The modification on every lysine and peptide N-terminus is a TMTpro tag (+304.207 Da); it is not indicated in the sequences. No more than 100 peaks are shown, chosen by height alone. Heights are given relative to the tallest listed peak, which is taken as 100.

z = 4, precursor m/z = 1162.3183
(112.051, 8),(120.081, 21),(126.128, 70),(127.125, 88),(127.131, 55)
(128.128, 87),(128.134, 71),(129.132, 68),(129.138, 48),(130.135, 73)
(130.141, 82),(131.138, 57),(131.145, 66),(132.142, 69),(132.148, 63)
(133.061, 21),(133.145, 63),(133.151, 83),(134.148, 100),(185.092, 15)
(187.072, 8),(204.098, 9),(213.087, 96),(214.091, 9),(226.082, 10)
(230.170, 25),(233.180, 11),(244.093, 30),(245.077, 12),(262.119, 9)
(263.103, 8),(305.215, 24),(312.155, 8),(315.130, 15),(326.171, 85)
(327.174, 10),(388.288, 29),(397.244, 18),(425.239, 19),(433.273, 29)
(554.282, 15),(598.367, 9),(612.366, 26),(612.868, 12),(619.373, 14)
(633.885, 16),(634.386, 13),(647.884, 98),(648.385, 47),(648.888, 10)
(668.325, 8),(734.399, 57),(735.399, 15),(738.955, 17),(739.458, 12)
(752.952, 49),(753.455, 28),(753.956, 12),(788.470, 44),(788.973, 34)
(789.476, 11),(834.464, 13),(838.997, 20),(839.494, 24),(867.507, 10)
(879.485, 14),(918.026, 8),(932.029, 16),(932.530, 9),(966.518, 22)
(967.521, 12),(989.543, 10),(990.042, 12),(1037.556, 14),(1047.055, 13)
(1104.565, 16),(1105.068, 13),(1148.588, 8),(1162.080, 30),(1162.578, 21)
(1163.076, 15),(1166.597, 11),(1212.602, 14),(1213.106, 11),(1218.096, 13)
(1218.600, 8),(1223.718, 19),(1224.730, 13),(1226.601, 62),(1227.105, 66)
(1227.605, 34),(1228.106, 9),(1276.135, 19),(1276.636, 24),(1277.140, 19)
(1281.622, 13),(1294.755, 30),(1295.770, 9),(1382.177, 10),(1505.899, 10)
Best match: QSVDGKAPLATGEDDDDEVPDLVENFDEASKNEAN (near certain, 99%)
PTMs: only the fixed ones; Bonds covered: 22 of 34; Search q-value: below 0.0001; From protein: Transcription factor BTF3 (BTF3, P20290); Measured neutral mass: 4645.244 Da
Peak identities:
134.148  reporter ion
647.884  b7++
213.087  internal-PD
127.125  reporter ion
128.128  reporter ion
326.171  internal-EVP
133.151  reporter ion
130.141  reporter ion
130.135  reporter ion
128.134  reporter ion
126.128  reporter ion
132.142  reporter ion
129.132  reporter ion
131.145  reporter ion
1227.105  b18++ isotope
133.145  reporter ion
132.148  reporter ion
1226.601  b18++
734.399  b4
131.138  reporter ion
127.131  reporter ion
752.952  b9++
129.138  reporter ion
648.385  b7++ isotope
788.470  b10++
1227.605  b18++ 2nd isotope
788.973  b10++ isotope
1294.755  b7
244.093  internal-EN
433.273  b1
753.455  b9++ isotope
612.366  b6++
305.215  intact tag
1276.636  b19++ isotope
839.494  b11++ isotope
966.518  y6
120.081  imm F
838.997  b11++
425.239  internal-VPDL
1277.140  b19++ 2nd isotope
1276.135  b19++
1223.718  b6
1104.565  b16++
932.029  b13++
735.399  b4 isotope
185.092  internal-PD-CO
554.282  internal-PDLVE
315.130  y3-H2O
1037.556  y7
879.485  y5
619.373  b3
1281.622  y9
1105.068  b16++ isotope
1218.096  b18-NH3++
1047.055  b15++
1224.730  b6 isotope
634.386  internal-SKN
990.042  b14++ isotope
967.521  y6 isotope
753.956  b9++ 2nd isotope
612.868  b6++ isotope
245.077  internal-ED
789.476  b10++ 2nd isotope
1166.597  y8
867.507  b12++
989.543  b14++
327.174  internal-EVP isotope
648.888  b7++ 2nd isotope
226.082  internal-EN-H2O
1382.177  b21++
262.119  internal-NF
214.091  internal-PD isotope
932.530  b13++ isotope
204.098  y2
1228.106  b18++ 3rd isotope
1148.588  y8-H2O
312.155  internal-VPD
668.325  internal-PDLVEN
1218.600  b18-NH3++ isotope
263.103  internal-FD
187.072  y2-NH3

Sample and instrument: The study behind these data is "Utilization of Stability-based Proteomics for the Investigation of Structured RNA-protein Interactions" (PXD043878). Derived from Homo sapiens. Proteolysis: trypsin. Mass spectrometer: Orbitrap Exploris 480. Fragmentation method: HCD.